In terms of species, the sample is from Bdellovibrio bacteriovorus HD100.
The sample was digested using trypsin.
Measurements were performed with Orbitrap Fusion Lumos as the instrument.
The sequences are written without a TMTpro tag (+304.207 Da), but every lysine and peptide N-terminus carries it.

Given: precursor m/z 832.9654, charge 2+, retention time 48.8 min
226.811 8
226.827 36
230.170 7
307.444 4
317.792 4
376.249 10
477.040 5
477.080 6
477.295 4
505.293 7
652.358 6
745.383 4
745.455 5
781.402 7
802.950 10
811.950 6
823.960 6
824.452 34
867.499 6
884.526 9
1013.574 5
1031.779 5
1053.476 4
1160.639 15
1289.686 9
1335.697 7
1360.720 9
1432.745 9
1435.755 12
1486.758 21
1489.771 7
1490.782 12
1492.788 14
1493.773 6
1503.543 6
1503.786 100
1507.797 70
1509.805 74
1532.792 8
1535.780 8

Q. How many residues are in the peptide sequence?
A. 8 amino acid residues.

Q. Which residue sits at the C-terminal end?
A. That is arginine (R).

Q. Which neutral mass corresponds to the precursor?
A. 1663.916 Da = 2 × (m/z − 1.00728).

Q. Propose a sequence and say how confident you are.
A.
1. AEFENYKR - almost certain

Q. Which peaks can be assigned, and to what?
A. b1 at 376.249, a2 at 477.295, b2 at 505.293, b3 at 652.358, b4 at 781.402, p-H2O^2 at 823.960, p-NH3^2 at 824.452, y4-NH3 at 867.499, y4 at 884.526, y5 at 1013.574, y6 at 1160.639, y7 at 1289.686

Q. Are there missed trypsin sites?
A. Missed cleavages: 1; C-terminal to K7.

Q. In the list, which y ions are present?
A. y4, y5, y6 and y7.

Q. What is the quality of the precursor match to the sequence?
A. The theoretical value, m/z 832.9662, yields a relative error of -1.0 ppm.

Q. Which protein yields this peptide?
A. Protein GrpE (grpE, Q6MGQ3), residues 43 to 50.